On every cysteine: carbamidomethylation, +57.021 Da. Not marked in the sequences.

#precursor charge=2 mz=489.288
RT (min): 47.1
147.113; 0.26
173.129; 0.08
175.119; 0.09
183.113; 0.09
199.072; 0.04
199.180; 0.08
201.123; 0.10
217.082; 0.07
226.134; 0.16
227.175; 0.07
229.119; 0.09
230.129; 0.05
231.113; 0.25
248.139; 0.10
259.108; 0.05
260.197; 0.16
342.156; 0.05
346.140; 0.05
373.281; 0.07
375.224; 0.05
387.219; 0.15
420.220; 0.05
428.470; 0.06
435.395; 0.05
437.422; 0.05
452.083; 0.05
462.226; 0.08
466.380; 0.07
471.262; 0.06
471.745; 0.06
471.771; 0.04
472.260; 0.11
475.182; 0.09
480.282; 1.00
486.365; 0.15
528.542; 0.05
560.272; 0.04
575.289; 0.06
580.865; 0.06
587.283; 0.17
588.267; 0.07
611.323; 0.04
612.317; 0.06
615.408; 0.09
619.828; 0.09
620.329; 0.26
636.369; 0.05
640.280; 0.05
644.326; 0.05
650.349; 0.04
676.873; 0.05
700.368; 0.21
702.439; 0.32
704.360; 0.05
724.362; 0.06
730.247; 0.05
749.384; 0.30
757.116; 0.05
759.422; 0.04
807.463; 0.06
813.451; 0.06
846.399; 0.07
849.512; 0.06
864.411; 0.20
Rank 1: QFSELLIK
Probability correct: 99%
Runners-up: -
Theoretical neutral mass: 976.5593 Da | Matched intensity: 47% | Bonds covered: 7 of 7 | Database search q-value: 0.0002 | Source protein: Uncharacterized protein (TGME49_279380, A0A125YTY2) | Location: 271-278 | Protein's organism: Toxoplasma gondii | Residues the ladder does not order: none
Identified fragments:
  147.11 y1
  199.07 SE-H2O internal
  199.18 LL-CO internal
  217.08 SE internal
  227.18 LL internal
  248.14 a2
  259.11 b2-NH3
  260.20 y2
  346.14 b3-NH3
  373.28 y3
  475.18 b4-NH3
  480.28 prec-H2O++
  486.37 y4
  587.28 b5-H2O
  588.27 b5-NH3
  615.41 y5
  700.37 b6-H2O
  702.44 y6
  813.45 b7-H2O
  849.51 y7

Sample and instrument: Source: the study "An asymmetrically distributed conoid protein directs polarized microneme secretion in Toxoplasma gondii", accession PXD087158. The sample originates from Toxoplasma gondii ME49. Recorded for this sample: extract: streptavidin enrichment of biotinylated proteins, in-gel tryptic digest. Digestion was done with trypsin.